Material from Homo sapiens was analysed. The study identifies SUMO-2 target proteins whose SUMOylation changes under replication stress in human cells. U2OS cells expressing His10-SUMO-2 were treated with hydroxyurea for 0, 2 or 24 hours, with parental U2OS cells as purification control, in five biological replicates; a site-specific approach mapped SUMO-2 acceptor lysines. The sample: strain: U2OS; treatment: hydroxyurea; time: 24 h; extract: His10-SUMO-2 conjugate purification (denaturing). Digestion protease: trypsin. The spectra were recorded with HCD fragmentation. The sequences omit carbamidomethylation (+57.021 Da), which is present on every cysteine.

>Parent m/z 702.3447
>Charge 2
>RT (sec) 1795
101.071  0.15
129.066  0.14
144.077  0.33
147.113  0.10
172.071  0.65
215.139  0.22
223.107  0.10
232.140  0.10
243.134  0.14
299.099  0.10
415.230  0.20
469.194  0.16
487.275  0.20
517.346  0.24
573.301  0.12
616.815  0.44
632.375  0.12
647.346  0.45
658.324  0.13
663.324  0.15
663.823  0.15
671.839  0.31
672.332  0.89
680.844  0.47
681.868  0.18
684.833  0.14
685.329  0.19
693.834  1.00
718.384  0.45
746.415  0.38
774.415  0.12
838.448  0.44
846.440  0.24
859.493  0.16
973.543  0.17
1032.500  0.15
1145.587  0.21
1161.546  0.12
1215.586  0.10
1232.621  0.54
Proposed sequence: [Carbamyl]-QSGDNLNDTLRK (99%)
Modifications: carbamylation on the N-terminus | Cleavages seen: 8 of 11 | From protein: Zinc finger protein 106 (ZNF106, Q9H2Y7) | Position in protein: 526-537 | Organism: Homo sapiens | Residues whose order the peaks leave open: G3-D4, T9-R11
Peak identities: 693.83 [parent-NH3 2+], 172.07 [b1], 1232.62 [y11], 616.82 [y11 2+], 746.42 [y6], 144.08 [a1], 517.35 [y4], 215.14 [internal TL], 1145.59 [y10], 487.28 [y8 2+], 973.54 [y8], 859.49 [y7], 101.07 [imm. Q], 632.38 [y5], 573.30 [y10 2+], 299.10 [b3-NH3], 1215.59 [y11-NH3], 147.11 [y1]